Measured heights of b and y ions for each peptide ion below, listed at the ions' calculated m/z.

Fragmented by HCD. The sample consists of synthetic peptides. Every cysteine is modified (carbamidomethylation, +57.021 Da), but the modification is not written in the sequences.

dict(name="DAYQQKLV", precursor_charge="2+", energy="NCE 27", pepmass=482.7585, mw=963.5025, peakList=[(118.086,100,"y1"),(187.071,82,"b2"),(231.170,35,"y2"),(308.195,10,"y5(2+)"),(350.135,35,"b3"),(359.265,49,"y3"),(367.677,25,"b6(2+)"),(389.727,94,"y6(2+)"),(478.193,33,"b4"),(487.324,65,"y4"),(606.252,56,"b5"),(615.382,76,"y5"),(734.347,46,"b6"),(778.446,80,"y6"),(847.431,100,"b7")])

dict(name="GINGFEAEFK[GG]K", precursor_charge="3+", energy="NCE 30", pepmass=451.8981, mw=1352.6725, peakList=[(147.113,22,"y1"),(171.113,47,"b2"),(268.663,3,"y3(2+)"),(285.156,6,"b3"),(333.184,3,"y4(2+)"),(342.177,4,"b4"),(368.703,3,"y5(2+)"),(389.251,39,"y2"),(433.224,2,"y6(2+)"),(489.246,4,"b5"),(506.759,10,"y7(2+)"),(535.269,9,"y8(2+)"),(536.319,67,"y3"),(592.291,5,"y9(2+)"),(618.288,2,"b6"),(665.362,53,"y4"),(736.399,100,"y5"),(865.441,76,"y6"),(1012.510,15,"y7"),(1069.531,8,"y8")])

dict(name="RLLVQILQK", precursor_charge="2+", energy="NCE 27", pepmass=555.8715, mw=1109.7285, peakList=[(147.113,46,"y1"),(275.171,37,"y2"),(305.705,15,"b5(2+)"),(362.247,23,"b6(2+)"),(383.277,6,"b3"),(388.255,25,"y3"),(418.789,16,"b7(2+)"),(482.345,12,"b4"),(482.819,2,"b8(2+)"),(501.340,8,"y4"),(610.404,45,"b5"),(629.398,6,"y5"),(723.488,81,"b6"),(728.466,4,"y6"),(836.572,100,"b7"),(841.551,3,"y7"),(954.635,5,"y8"),(964.630,61,"b8")])

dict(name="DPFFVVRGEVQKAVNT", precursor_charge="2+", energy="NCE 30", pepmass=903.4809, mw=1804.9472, peakList=[(213.087,14,"b2"),(360.155,32,"b3"),(404.214,3,"y4"),(507.224,25,"b4"),(524.267,2,"b9(2+)"),(532.309,18,"y5"),(606.292,18,"b5"),(637.830,7,"b11(2+)"),(660.367,7,"y6"),(701.878,14,"b12(2+)"),(705.361,6,"b6"),(723.907,6,"y13(2+)"),(759.436,3,"y7"),(797.441,12,"y14(2+)"),(845.967,100,"y15(2+)"),(861.462,11,"b7"),(918.483,2,"b8"),(945.500,3,"y9"),(1047.526,22,"b9"),(1101.601,5,"y10"),(1146.594,32,"b10"),(1200.670,10,"y11"),(1274.653,48,"b11"),(1299.738,8,"y12"),(1402.748,18,"b12"),(1446.806,5,"y13")])

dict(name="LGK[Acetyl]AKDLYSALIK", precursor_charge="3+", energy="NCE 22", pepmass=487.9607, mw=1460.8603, peakList=[(147.113,11,"y1"),(260.197,9,"y2"),(266.179,8,"y5(2+)"),(270.679,5,"b5(2+)"),(328.192,24,"b6(2+)"),(347.710,25,"y6(2+)"),(373.281,5,"y3"),(384.734,38,"b7(2+)"),(404.252,7,"y7(2+)"),(444.318,17,"y4"),(466.266,22,"b8(2+)"),(509.782,8,"b9(2+)"),(531.350,100,"y5"),(540.350,6,"b5"),(545.301,3,"b10(2+)"),(601.843,5,"b11(2+)"),(646.385,6,"y11(2+)"),(655.377,37,"b6"),(658.385,2,"b12(2+)"),(674.895,90,"y12(2+)"),(694.413,76,"y6"),(768.461,41,"b7"),(807.497,9,"y7"),(922.524,5,"y8"),(931.525,2,"b8"),(1089.594,2,"b10")])

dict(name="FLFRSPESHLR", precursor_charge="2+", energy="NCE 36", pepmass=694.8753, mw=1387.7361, peakList=[(175.119,100,"y1"),(261.160,39,"b2"),(288.203,14,"y2"),(413.214,6,"y7(2+)"),(425.262,5,"y3"),(482.748,7,"b8(2+)"),(491.265,4,"y8(2+)"),(512.294,39,"y4"),(551.277,15,"b9(2+)"),(564.329,23,"b4"),(564.799,7,"y9(2+)"),(607.819,6,"b10(2+)"),(738.389,59,"y6"),(825.421,66,"y7"),(877.457,38,"b7"),(964.489,62,"b8"),(1101.548,24,"b9"),(1214.632,15,"b10")])

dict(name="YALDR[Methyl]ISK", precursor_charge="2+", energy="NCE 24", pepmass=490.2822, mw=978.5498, peakList=[(147.113,17,"y1"),(234.145,19,"y2"),(235.108,63,"b2"),(347.229,3,"y3"),(348.192,5,"b3"),(373.232,38,"y6(2+)"),(408.751,41,"y7(2+)"),(417.229,4,"b7(2+)"),(463.219,11,"b4"),(517.346,21,"y4"),(632.373,30,"y5"),(633.336,7,"b5"),(745.457,100,"y6"),(816.494,37,"y7"),(833.452,26,"b7")])

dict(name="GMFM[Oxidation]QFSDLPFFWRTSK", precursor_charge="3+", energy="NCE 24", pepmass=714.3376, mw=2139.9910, peakList=[(147.113,4,"y1"),(189.069,8,"b2"),(335.193,3,"y3"),(336.138,12,"b3"),(412.724,3,"y6(2+)"),(483.173,14,"b4"),(491.294,4,"y4"),(534.785,25,"y8(2+)"),(591.327,23,"y9(2+)"),(611.232,8,"b5"),(648.840,5,"y10(2+)"),(677.373,5,"y5"),(692.356,47,"y11(2+)"),(758.300,5,"b6"),(765.891,78,"y12(2+)"),(824.441,7,"y6"),(829.920,100,"y13(2+)"),(903.438,58,"y14(2+)"),(960.359,3,"b8"),(971.510,5,"y7"),(976.972,59,"y15(2+)"),(1068.562,18,"y8"),(1073.443,3,"b9"),(1181.647,5,"y9"),(1383.706,3,"y11")])

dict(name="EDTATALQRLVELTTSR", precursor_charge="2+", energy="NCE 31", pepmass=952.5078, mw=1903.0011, peakList=[(175.119,13,"y1"),(245.077,2,"b2"),(262.151,2,"y2"),(346.124,3,"b3"),(363.199,2,"y3"),(417.162,1,"b4"),(464.246,3,"y4"),(518.209,2,"b5"),(577.330,16,"y5"),(589.246,2,"b6"),(599.825,1,"b11(2+)"),(601.846,1,"y10(2+)"),(658.388,2,"y11(2+)"),(664.346,2,"b12(2+)"),(693.907,2,"y12(2+)"),(702.330,2,"b7"),(706.373,5,"y6"),(744.431,3,"y13(2+)"),(779.949,3,"y14(2+)"),(805.441,3,"y7"),(830.473,100,"y15(2+)"),(887.987,12,"y16(2+)"),(918.525,7,"y8"),(986.490,3,"b9"),(1099.574,2,"b10"),(1198.643,4,"b11"),(1327.685,11,"b12"),(1440.769,3,"b13"),(1541.817,3,"b14"),(1729.897,3,"b16")])

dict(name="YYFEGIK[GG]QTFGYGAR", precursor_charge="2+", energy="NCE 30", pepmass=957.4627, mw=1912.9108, peakList=[(175.119,9,"y1"),(246.156,2,"y2"),(303.178,21,"y3"),(327.134,62,"b2"),(466.241,9,"y4"),(474.202,19,"b3"),(523.262,34,"y5"),(571.291,28,"y9(2+)"),(603.245,5,"b4"),(627.833,4,"y10(2+)"),(656.344,15,"y11(2+)"),(660.266,9,"b5"),(670.331,26,"y6"),(720.865,11,"y12(2+)"),(771.378,53,"y7"),(773.350,6,"b6"),(794.399,38,"y13(2+)"),(875.931,7,"y14(2+)"),(899.437,76,"y8"),(1015.488,9,"b7"),(1141.575,100,"y9"),(1254.659,15,"y10"),(1311.680,70,"y11"),(1440.723,31,"y12"),(1587.791,18,"y13")])

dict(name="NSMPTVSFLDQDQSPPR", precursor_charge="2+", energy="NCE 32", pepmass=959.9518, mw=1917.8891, peakList=[(175.119,10,"y1"),(202.082,48,"b2"),(272.172,8,"y2"),(333.123,49,"b3"),(369.224,63,"y3"),(430.175,2,"b4"),(456.257,22,"y4"),(531.223,2,"b5"),(584.315,39,"y5"),(630.292,2,"b6"),(699.342,15,"y6"),(793.894,19,"y14(2+)"),(827.401,48,"y7"),(859.414,3,"y15(2+)"),(942.428,52,"y8"),(1055.512,42,"y9"),(1202.580,37,"y10"),(1289.612,100,"y11"),(1388.680,21,"y12"),(1489.728,13,"y13"),(1586.781,73,"y14"),(1717.821,1,"y15")])

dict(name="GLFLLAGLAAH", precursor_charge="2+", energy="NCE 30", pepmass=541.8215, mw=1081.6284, peakList=[(156.077,56,"y1"),(171.113,16,"b2"),(227.114,36,"y2"),(298.151,27,"y3"),(318.181,100,"b3"),(326.692,3,"y7(2+)"),(383.235,2,"y8(2+)"),(411.235,10,"y4"),(431.265,34,"b4"),(468.257,71,"y5"),(539.294,90,"y6"),(544.349,6,"b5"),(615.386,5,"b6"),(652.378,91,"y7"),(672.408,2,"b7"),(765.462,34,"y8"),(912.530,15,"y9")])

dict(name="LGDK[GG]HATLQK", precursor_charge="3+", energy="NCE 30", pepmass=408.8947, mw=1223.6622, peakList=[(147.113,52,"y1"),(171.113,14,"b2"),(275.171,10,"y2"),(286.140,4,"b3"),(349.203,11,"y6(2+)"),(388.255,6,"y3"),(419.214,6,"b7(2+)"),(470.272,37,"y7(2+)"),(489.303,18,"y4"),(527.786,75,"y8(2+)"),(528.278,45,"b4"),(556.296,100,"y9(2+)"),(560.340,22,"y5"),(697.399,45,"y6"),(837.421,17,"b7")])